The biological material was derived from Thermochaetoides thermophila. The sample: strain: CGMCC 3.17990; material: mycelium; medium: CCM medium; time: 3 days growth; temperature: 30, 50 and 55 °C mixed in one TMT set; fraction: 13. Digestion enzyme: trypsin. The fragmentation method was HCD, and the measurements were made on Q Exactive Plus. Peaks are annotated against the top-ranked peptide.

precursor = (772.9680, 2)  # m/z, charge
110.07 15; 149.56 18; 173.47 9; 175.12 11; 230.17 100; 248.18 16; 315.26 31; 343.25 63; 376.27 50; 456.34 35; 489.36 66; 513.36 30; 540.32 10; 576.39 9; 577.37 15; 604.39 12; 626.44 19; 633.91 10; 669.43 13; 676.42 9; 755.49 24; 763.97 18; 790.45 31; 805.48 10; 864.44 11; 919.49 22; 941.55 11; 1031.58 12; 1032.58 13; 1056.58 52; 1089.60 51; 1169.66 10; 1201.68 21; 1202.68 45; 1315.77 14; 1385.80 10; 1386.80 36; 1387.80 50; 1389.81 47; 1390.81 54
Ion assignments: 376.27 -> y1 +K(tmt), 489.36 -> y2 +L, 604.39 -> y3 +D, 790.45 -> y5 +GE, 919.49 -> y6 +E, 1032.58 -> y7 +L, 1089.60 -> y8 +G, 1202.68 -> y9 +I, 343.25 -> b1 +(tmt)-L, 456.34 -> b2 +I, 513.36 -> b3 +G, 626.44 -> b4 +L, 755.49 -> b5 +E, 941.55 -> b7 +GE, 1056.58 -> b8 +D, 1169.66 -> b9 +L, 315.26 -> a1, 763.97 -> p-H2O^2+, 230.17 -> intact tag
Shortlist:
1) (tmt)-LIGLEGEDLK(tmt) [almost certain]
Theoretical neutral mass: 1543.9227 Da | Mass error: -0.8 ppm | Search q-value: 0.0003 | Organism: Chaetomium thermophilum